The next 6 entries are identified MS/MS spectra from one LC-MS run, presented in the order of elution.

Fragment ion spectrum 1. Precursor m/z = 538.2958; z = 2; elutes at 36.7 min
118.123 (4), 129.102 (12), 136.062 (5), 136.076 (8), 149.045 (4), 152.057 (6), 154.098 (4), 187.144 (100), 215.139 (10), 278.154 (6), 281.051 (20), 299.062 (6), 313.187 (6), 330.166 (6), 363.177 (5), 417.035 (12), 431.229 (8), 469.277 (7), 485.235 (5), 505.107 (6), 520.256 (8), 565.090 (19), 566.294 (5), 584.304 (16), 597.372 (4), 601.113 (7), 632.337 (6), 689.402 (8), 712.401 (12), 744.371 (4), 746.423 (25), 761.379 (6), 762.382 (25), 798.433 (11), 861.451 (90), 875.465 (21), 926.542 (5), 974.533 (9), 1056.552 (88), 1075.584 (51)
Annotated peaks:
y2: 278.15
y6: 689.40
y7: 746.42
y8: 861.45
y8++: 431.23
y9: 974.53
b2: 215.14
b3: 330.17
b8: 798.43
a2: 187.14
parent: 1075.58
PSK internal: 313.19
Sequence: TIDGPSKVKM, 99%
Molecular formula: C46H82N12O15S | Calculated monoisotopic mass: 1074.5743 Da | Mass error: +2.5 ppm

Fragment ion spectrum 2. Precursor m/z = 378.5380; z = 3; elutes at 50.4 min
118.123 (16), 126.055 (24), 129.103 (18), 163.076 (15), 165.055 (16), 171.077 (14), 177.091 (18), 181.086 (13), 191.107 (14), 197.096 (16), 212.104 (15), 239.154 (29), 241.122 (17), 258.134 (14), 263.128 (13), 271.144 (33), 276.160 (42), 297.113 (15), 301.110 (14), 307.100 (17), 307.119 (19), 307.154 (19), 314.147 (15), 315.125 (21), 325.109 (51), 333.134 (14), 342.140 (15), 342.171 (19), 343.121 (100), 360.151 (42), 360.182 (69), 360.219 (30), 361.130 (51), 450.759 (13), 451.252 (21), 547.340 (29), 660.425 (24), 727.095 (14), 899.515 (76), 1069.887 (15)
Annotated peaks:
y4: 547.34
y5: 660.43
y7-H2O: 899.52
y7-NH3++: 450.76
Sequence: SEQELLRKM, 90%
Molecular formula: C47H84N14O16S | Calculated monoisotopic mass: 1132.5910 Da | Mass error: +1.0 ppm

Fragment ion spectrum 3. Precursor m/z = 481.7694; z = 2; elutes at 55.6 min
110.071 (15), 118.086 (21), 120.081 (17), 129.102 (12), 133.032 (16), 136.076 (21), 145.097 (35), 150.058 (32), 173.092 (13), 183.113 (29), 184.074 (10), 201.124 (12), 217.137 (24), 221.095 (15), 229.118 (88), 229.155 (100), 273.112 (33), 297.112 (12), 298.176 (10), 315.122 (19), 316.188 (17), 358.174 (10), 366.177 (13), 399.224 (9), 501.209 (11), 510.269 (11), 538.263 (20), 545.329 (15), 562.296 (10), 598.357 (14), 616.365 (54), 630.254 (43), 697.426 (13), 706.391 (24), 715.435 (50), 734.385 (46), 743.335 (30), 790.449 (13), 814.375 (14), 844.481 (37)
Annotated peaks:
y2: 229.16
y7: 790.45
b2: 173.09
b5: 538.26
b7: 734.39
a2: 145.10
a5: 510.27
a7: 706.39
EVH internal: 366.18
immonium H: 110.07
Sequence: TAEVHPVPL, 90%
Molecular formula: C44H71N11O13 | Calculated monoisotopic mass: 961.5233 Da | Mass error: +1.0 ppm

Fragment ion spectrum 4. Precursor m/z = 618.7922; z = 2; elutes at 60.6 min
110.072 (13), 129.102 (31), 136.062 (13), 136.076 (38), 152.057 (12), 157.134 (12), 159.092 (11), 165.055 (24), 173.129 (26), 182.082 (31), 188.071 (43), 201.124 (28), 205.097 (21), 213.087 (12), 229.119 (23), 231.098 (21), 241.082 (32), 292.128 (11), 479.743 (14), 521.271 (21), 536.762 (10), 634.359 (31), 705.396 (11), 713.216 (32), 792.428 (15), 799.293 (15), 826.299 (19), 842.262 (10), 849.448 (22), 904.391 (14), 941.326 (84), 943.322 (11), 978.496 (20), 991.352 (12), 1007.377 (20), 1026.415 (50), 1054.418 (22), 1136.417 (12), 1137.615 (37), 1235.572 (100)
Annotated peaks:
y1: 205.10
y2: 292.13
y4: 521.27
y5: 634.36
y6: 705.40
y7: 792.43
y8: 849.45
y9: 978.50
b2-H2O: 241.08
a2: 231.10
immonium W: 159.09
Sequence: EEEGSALKTSW, 99%
Molecular formula: C53H81N13O21 | Calculated monoisotopic mass: 1235.5670 Da | Mass error: +2.3 ppm

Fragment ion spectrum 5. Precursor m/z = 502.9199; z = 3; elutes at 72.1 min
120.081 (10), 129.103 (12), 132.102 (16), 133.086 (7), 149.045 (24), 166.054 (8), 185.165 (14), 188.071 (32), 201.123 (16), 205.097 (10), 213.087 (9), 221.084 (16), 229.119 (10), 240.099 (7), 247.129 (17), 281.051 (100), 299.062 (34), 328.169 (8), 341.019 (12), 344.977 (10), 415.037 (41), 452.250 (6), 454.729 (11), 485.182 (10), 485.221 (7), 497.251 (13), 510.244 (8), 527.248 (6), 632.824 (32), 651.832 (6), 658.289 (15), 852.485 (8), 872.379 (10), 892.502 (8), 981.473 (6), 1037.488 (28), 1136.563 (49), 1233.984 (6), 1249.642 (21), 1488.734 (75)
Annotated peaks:
y1: 205.10
y7++: 454.73
y8: 1037.49
y9: 1136.56
y10: 1249.64
b11++: 651.83
y8-H2O++: 510.24
b2-H2O: 240.10
b4-H2O: 452.25
Sequence: QEIVEGMKQKMW, 90%
Molecular formula: C66H107N17O19S2 | Calculated monoisotopic mass: 1505.7371 Da | Mass error: +0.5 ppm

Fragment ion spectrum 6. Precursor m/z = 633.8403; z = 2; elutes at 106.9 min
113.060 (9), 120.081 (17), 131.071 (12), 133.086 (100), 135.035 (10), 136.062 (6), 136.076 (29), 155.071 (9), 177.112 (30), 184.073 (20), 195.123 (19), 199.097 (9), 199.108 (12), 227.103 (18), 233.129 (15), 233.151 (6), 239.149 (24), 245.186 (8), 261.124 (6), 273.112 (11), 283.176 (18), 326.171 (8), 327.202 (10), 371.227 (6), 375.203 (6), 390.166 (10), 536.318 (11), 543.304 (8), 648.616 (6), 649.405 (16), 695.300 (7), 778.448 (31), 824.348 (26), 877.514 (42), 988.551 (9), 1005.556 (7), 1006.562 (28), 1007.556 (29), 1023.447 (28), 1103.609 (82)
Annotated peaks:
y2: 233.15
y4: 536.32
y5: 649.41
y6: 778.45
y7: 877.51
y8: 1006.56
y9: 1103.61
b2: 261.12
b3: 390.17
y8-H2O: 988.55
y9-H2O++: 543.30
a2: 233.13
PE-CO internal: 199.11
PE internal: 227.10
PEV internal: 326.17
immonium F: 120.08
immonium Y: 136.08
Sequence: YPEVEIFRTL, 99%
Molecular formula: C60H91N13O17 | Calculated monoisotopic mass: 1265.6656 Da | Mass error: +0.4 ppm

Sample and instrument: Species sampled: Homo sapiens. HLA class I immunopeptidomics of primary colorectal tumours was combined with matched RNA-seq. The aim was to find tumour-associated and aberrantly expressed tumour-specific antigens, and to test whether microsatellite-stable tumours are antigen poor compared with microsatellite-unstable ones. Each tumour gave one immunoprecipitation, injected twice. Recorded for this sample: material: primary tumor tissue (rectum); clinical group: rectum adenocarcinoma; extract: HLA class I peptides (W6/32 immunoprecipitation). These peptides were analyzed without prior protease digestion. Which instrument? Orbitrap Ascend.